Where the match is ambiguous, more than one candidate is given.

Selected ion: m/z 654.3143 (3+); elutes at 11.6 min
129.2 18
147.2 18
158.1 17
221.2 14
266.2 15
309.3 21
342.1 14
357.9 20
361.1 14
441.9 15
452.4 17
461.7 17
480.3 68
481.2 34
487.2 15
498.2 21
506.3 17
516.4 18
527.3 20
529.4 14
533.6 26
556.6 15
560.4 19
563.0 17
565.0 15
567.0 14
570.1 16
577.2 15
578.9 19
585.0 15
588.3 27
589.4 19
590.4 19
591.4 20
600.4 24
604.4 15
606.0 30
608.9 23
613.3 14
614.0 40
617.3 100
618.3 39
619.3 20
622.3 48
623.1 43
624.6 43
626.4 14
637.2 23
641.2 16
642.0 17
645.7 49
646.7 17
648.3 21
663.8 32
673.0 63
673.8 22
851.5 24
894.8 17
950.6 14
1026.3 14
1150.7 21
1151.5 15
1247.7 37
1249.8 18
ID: unknown

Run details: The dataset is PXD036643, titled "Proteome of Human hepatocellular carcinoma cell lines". Biological source: Homo sapiens. Sample conditions: run type: fraction series; strain: HCCLM3; material: cultured cells; health: hepatocellular carcinoma; medium: DMEM with 10% fetal bovine serum; extract: whole-cell lysate tryptic peptides, high-pH reversed-phase fractionated; fraction: 3. Proteins were subjected to digestion with trypsin. Fragmentation was carried out by HCD, with Q Exactive HF as the instrument. Fragment masses are of low resolution, good to about 0.5 m/z.